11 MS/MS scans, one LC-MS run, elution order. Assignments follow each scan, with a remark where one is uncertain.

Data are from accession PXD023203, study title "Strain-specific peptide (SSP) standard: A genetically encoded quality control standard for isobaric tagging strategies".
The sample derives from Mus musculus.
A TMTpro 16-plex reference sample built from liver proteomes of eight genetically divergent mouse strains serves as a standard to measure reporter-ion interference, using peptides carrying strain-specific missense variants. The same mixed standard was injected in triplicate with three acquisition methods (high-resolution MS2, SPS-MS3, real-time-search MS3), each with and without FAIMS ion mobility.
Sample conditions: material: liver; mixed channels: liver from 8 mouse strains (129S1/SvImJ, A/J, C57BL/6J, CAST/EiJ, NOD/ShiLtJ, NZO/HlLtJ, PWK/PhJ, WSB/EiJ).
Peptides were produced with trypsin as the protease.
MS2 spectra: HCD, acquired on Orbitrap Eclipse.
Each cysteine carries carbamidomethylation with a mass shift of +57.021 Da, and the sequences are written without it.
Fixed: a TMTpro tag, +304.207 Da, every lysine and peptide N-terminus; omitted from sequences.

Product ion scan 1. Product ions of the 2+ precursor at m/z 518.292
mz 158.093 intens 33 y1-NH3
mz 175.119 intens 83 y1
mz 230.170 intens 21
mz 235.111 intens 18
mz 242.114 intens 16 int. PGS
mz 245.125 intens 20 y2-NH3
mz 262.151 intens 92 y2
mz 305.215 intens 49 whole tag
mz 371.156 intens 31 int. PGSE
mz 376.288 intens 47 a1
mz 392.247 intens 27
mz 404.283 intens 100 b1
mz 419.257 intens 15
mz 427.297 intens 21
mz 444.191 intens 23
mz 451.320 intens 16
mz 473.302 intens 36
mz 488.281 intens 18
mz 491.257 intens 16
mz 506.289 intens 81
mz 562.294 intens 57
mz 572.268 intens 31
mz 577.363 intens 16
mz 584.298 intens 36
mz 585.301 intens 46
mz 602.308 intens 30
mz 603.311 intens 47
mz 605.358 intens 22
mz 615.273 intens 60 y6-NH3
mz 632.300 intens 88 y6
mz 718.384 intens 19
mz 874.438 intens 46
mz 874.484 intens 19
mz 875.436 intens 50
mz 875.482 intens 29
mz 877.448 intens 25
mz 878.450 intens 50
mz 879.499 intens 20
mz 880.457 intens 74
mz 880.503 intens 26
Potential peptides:
#1 VPGSESR (0.95)
Calculated mass: 1034.5681 Da
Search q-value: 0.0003

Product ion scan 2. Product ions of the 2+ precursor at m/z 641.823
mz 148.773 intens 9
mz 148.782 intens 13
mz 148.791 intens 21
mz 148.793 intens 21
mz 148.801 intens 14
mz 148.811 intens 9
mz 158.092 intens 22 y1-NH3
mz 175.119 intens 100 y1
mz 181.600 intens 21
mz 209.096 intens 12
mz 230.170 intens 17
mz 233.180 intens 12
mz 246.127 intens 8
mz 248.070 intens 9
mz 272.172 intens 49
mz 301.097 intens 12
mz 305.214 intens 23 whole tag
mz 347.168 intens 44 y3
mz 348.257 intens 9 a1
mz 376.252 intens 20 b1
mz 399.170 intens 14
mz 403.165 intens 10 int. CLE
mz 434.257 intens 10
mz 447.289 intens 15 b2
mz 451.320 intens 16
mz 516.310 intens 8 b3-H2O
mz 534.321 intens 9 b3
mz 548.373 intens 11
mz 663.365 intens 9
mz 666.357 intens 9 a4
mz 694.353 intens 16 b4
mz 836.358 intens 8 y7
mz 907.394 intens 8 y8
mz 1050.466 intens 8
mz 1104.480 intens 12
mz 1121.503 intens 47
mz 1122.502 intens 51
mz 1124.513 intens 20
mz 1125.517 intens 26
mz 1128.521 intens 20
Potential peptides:
#1 AASCLEGDR (0.99)
Calculated mass: 1281.6308 Da
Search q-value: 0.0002

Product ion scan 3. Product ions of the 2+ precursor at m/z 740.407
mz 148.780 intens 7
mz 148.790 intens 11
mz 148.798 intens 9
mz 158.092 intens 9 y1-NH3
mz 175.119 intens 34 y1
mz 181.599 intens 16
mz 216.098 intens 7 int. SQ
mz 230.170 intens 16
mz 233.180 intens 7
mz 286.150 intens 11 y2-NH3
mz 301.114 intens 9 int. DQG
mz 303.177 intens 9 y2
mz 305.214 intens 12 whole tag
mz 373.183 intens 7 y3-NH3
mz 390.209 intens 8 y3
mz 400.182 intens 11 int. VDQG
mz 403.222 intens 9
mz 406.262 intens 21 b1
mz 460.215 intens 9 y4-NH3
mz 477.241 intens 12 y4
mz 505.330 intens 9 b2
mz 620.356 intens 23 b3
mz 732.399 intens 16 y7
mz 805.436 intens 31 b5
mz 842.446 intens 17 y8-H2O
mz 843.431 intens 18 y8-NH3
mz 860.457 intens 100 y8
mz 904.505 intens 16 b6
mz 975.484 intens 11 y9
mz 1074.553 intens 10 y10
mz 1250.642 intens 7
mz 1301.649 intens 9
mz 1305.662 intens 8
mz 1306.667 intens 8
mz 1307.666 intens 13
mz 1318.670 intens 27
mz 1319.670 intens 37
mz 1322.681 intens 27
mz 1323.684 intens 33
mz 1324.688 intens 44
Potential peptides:
#1 TVDQGVVSSQR (0.99)
Calculated mass: 1478.8014 Da
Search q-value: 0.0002

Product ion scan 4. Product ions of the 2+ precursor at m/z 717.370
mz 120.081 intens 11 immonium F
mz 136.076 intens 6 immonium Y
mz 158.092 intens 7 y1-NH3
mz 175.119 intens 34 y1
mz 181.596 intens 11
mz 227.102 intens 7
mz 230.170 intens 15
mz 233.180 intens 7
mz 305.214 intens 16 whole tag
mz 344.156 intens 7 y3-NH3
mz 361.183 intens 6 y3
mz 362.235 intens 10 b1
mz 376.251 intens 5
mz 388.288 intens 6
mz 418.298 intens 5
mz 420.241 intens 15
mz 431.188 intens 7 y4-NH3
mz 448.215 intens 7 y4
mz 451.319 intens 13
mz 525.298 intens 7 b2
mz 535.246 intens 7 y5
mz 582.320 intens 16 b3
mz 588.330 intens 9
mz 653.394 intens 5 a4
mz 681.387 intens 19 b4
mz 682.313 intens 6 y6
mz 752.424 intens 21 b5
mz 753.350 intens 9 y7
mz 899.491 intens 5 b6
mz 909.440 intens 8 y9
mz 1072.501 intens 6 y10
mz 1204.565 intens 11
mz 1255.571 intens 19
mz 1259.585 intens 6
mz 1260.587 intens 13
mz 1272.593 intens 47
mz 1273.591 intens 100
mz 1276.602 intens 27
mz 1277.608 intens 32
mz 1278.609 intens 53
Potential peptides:
#1 GYGVAFSSGER (0.99)
Calculated mass: 1432.7271 Da
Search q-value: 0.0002

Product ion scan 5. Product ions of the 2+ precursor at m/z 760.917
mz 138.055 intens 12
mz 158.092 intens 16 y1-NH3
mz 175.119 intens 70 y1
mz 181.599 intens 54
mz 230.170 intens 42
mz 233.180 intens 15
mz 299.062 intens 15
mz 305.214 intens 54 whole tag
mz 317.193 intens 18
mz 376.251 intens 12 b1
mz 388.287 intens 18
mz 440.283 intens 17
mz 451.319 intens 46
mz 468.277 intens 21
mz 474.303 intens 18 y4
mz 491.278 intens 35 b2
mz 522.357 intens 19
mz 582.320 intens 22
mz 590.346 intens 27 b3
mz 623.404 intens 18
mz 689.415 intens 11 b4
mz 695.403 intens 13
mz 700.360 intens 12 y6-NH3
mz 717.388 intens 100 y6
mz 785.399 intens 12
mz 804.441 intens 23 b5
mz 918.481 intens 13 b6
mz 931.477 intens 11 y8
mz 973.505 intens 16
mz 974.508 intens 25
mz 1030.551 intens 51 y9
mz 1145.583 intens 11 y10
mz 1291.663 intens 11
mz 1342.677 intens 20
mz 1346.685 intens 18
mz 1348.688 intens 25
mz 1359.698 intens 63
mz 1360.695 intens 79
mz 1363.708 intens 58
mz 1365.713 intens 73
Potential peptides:
#1 ADVVDNETVVR (0.99)
Calculated mass: 1519.8167 Da
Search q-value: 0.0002

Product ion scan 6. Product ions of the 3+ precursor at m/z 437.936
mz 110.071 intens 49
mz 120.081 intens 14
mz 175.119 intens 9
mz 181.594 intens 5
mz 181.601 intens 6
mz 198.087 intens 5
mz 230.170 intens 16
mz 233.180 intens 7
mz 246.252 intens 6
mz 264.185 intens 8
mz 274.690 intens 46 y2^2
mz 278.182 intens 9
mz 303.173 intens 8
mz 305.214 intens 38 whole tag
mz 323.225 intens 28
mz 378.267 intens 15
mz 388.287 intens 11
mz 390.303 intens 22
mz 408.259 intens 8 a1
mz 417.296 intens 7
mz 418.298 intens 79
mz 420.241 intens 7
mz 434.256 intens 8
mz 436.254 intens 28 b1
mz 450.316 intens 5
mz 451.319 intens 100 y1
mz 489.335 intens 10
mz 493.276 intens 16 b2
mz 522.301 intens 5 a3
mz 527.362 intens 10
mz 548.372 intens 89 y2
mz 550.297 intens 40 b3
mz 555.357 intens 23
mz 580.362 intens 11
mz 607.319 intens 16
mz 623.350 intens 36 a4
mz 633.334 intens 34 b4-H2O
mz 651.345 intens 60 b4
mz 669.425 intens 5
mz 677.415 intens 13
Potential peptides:
#1 MGGTLPK (0.99)
Calculated mass: 1310.7877 Da
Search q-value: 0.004

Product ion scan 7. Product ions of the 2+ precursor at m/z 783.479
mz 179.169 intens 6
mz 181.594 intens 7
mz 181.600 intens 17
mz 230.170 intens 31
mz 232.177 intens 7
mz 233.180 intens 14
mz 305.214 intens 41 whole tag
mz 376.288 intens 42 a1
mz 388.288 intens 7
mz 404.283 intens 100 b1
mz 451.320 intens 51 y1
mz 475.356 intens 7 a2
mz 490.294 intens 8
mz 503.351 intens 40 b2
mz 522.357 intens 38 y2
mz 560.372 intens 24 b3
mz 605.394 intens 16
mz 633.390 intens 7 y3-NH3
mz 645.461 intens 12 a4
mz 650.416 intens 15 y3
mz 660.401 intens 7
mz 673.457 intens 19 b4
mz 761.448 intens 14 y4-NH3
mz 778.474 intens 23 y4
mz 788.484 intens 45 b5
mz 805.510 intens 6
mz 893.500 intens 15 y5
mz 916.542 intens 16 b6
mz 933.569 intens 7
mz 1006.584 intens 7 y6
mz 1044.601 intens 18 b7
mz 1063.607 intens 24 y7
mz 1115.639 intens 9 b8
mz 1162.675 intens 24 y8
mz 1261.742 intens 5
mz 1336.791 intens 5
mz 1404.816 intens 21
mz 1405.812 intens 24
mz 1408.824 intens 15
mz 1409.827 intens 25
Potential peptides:
#1 VVGLDQQAK (0.99)
Calculated mass: 1564.9434 Da
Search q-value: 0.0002

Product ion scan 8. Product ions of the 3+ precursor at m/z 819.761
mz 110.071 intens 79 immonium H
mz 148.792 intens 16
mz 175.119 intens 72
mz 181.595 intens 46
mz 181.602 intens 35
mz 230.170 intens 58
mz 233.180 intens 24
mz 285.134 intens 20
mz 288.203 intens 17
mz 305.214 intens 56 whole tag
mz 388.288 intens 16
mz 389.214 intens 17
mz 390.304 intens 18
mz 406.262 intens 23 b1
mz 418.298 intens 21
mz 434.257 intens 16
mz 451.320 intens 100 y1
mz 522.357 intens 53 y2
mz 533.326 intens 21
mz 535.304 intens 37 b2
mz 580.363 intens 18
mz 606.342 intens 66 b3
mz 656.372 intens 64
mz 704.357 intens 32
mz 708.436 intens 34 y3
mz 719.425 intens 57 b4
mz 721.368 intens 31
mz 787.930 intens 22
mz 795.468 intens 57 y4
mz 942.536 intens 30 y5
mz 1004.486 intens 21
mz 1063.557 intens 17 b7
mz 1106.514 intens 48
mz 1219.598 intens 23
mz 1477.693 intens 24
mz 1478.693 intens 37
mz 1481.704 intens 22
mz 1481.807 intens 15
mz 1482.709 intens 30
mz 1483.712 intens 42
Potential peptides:
#1 TEAITQDNGGSHFSWAK (0.99)
Calculated mass: 2456.2581 Da
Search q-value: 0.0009

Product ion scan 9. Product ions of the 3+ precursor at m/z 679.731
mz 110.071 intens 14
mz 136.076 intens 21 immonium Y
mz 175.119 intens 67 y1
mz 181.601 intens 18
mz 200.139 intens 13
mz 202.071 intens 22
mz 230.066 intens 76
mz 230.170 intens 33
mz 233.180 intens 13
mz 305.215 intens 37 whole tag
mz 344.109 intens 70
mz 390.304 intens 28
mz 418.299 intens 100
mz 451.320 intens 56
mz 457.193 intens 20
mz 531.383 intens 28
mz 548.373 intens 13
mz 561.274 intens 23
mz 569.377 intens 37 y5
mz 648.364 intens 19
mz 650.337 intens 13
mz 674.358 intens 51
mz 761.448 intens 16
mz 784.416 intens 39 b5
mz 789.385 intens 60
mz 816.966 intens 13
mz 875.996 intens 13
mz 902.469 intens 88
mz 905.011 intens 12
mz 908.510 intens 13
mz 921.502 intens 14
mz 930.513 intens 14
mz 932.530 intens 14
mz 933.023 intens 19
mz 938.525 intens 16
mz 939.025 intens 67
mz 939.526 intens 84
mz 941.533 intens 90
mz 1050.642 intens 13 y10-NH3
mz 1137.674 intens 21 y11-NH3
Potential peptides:
#1 TTYGGVSGTAIRPIALR (0.60)

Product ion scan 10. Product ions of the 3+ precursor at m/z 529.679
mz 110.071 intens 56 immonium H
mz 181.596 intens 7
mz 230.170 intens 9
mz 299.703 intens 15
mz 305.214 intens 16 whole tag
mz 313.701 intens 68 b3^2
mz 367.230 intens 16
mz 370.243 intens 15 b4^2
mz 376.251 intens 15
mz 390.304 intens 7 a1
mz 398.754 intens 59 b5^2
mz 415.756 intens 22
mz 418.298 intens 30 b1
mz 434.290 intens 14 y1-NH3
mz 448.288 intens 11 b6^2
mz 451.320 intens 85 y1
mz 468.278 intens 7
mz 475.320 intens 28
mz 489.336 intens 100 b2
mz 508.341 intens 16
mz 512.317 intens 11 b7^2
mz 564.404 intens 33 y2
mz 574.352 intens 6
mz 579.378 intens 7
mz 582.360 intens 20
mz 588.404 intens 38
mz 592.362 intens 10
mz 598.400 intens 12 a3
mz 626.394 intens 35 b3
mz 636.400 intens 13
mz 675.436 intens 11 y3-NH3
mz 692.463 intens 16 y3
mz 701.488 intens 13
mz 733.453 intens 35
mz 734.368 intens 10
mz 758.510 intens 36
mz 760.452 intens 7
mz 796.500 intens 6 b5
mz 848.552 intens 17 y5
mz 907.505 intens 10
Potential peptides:
#1 LAHLGVQIK (0.99)
Calculated mass: 1586.0165 Da
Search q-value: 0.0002

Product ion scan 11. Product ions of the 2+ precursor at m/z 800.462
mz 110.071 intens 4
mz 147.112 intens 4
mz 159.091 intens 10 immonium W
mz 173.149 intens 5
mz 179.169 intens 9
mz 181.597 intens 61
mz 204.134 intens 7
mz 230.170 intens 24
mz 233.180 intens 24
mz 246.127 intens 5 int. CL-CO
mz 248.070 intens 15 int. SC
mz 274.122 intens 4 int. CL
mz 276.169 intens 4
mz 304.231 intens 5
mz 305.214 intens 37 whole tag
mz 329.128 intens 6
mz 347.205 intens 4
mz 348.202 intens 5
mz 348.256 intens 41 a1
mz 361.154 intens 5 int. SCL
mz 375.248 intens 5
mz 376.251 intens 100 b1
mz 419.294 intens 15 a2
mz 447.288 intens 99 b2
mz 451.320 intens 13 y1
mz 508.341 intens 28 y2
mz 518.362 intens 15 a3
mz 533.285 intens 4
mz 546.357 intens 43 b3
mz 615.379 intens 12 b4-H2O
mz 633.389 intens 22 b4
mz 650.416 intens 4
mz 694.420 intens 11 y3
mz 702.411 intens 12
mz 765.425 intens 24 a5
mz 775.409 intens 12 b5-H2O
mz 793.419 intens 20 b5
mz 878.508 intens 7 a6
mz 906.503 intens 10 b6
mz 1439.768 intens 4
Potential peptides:
#1 AAVSCLWGK (0.99)
Calculated mass: 1598.9100 Da
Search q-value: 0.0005